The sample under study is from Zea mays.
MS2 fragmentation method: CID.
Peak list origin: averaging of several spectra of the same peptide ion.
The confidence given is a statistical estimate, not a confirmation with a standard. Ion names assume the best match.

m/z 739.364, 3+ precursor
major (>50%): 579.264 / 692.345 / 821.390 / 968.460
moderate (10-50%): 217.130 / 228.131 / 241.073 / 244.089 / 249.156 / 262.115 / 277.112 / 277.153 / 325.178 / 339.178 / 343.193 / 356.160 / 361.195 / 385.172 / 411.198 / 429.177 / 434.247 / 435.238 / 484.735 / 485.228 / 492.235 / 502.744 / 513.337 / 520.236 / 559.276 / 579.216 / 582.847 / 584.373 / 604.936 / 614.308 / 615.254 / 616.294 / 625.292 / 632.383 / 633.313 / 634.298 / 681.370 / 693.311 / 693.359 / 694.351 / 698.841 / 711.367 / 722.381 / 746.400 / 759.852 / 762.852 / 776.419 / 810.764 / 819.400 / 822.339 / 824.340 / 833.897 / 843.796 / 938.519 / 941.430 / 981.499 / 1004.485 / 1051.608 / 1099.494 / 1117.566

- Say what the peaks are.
  361.20 = y2 | 492.24 = y3 | 579.26 = y4 | 692.35 = y5 | 821.39 = y6 | 411.20 = y6^2 | 968.46 = y7 | 484.74 = y7^2 | 1099.49 = y8 | 277.15 = b2 | 633.31 = b5 | 746.40 = b6 | 1004.49 = b8 | 1117.57 = b9 | 616.29 = b5-NH3 | 249.16 = a2 | 244.09 = DQ internal | 277.11 = FE internal | 520.24 = YIDQ internal | 485.23 = y7^2 13C | 693.36 = y5 13C

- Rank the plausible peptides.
  * LYIDQIEELMFELSMWR (confidence 0.99)

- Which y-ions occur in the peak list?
  y2, y3, y4, y5, y6, y7 and y8.

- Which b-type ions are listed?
  b2, b5, b6, b8 and b9.

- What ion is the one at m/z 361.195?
  For m/z 361.195, the assignment is y2: the last 2 residues (WR), charge 1+.